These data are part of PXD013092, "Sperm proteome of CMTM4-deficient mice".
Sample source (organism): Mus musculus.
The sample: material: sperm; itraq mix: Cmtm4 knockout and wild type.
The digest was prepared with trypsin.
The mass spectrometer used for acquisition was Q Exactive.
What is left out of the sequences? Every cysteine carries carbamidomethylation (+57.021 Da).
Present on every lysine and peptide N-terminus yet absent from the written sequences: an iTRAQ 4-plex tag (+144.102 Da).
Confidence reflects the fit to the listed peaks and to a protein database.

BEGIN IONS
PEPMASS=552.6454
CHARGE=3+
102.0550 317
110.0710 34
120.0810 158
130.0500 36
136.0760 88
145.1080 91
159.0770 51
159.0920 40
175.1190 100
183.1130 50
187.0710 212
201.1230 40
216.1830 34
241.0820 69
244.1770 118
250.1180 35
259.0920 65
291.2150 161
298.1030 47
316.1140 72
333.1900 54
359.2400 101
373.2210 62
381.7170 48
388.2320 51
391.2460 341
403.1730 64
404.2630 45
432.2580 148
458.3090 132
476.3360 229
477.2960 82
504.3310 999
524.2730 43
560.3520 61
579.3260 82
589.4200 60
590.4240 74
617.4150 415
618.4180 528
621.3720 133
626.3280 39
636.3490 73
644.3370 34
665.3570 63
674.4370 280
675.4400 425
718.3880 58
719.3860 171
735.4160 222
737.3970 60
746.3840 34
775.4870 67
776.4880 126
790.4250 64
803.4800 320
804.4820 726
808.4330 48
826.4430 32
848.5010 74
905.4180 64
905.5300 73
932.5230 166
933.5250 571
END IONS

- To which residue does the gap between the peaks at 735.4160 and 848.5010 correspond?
  gap=113.0850; residue=leucine or isoleucine (L/I); residue mass=113.0841

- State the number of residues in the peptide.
  The peptide is 14 residues long.

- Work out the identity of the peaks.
  175.1190 -> y1 | 359.2400 -> y3 | 458.3090 -> y4 | 621.3720 -> y5 | 735.4160 -> y6 | 848.5010 -> y7 | 333.1900 -> b2 | 432.2580 -> b3 | 579.3260 -> b4 | 636.3490 -> b5 | 737.3970 -> b6 | 808.4330 -> b7 | 718.3880 -> y6-NH3 | 719.3860 -> b6-H2O | 790.4250 -> b7-H2O | 404.2630 -> a3 | 120.0810 -> Imm-F | 136.0760 -> Imm-Y | 145.1080 -> intact tag

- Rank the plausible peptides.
  STVFGTALNYVALR
Est. probability: 99%

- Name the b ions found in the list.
  b2, b3, b4, b5, b6 and b7.